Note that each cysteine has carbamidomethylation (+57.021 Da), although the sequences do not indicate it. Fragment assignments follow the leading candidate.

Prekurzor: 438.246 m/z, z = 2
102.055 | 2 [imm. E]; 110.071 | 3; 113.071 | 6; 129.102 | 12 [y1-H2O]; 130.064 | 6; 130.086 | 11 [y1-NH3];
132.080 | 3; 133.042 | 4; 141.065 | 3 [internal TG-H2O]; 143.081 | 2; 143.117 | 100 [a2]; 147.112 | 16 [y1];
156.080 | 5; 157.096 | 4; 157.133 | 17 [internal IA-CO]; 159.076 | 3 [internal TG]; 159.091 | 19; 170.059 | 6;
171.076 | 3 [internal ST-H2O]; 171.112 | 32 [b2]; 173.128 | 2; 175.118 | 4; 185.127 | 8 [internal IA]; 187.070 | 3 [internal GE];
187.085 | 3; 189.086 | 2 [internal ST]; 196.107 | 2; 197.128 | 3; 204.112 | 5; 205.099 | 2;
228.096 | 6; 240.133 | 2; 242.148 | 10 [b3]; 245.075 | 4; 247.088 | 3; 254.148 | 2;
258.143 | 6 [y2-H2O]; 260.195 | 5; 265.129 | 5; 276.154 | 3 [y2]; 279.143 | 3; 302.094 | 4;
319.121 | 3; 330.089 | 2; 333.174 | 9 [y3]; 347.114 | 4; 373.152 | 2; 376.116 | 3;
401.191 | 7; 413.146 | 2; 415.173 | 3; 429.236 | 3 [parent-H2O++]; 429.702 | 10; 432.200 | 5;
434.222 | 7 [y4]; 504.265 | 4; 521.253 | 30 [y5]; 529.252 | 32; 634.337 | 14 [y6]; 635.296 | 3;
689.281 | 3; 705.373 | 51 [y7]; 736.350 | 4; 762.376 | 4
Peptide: GIAISTGEK
Reliability: very strong
Elemental formula: C37H66N10O14
Theoretical neutral mass: 874.4760 Da
Share of listed intensity explained: 63%
Cleavages seen: 7 of 8
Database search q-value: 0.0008
Species: Brugia malayi
Observed mass: 874.477 Da
Cleavage: one end was not made by the enzyme
Order taken from the database: G1-I2

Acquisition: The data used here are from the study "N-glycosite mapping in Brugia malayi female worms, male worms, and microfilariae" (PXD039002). The sample under study is from Brugia malayi. The sample: material: whole worms; time: adult female; treatment: PNGase F deglycosylation in 18O water; extract: total tryptic peptides (no enrichment). The enzyme used for digestion was trypsin. Setup: Q Exactive, HCD.